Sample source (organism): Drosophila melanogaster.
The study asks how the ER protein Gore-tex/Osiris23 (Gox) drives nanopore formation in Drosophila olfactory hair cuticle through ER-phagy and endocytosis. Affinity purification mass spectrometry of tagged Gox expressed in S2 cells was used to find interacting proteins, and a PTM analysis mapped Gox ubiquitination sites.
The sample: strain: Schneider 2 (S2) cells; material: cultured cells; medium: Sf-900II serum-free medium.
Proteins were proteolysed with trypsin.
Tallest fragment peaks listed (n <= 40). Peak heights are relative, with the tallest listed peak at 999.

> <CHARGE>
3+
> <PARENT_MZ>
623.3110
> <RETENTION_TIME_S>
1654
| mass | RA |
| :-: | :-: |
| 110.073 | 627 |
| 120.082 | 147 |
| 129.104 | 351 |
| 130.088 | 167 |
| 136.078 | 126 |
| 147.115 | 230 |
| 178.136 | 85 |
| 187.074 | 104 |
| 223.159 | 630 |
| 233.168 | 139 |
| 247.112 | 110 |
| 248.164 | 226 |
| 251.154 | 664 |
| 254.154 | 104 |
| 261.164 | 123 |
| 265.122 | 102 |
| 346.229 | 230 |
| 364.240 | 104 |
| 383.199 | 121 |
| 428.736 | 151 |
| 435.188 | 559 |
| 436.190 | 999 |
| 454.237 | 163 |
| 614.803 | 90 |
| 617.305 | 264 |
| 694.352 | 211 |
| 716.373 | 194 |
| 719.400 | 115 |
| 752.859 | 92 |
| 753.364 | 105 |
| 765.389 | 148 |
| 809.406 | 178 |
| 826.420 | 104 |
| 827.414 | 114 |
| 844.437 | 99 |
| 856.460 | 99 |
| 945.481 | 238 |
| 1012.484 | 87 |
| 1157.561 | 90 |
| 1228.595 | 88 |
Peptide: HLLFEADADHDDKLTK 99%
Elemental formula: C82H126N22O28 | Theoretical neutral mass: 1866.9112 Da | Precursor error: -0.0 ppm | Order taken from the database: H1-L2, F4-E5, A8-D9, D11-L14
Annotated peaks:
- H immonium, 110.073
- F immonium, 120.082
- y1-H2O, 129.104
- y1-NH3, 130.088
- y1, 147.115
- internal AD, 187.074
- a2, 223.159
- internal LF-CO, 233.168
- y2, 248.164
- b2, 251.154
- internal LF, 261.164
- b3-H2O, 346.229
- b3, 364.240
- y7++, 428.736
- y11++, 614.803
- y6, 719.400
- y13++, 752.859
- y13++ isotope, 753.364
- y14++, 809.406
- b7, 826.420
- y7, 856.460
- b9, 1012.484
- y10, 1157.561
- y11, 1228.595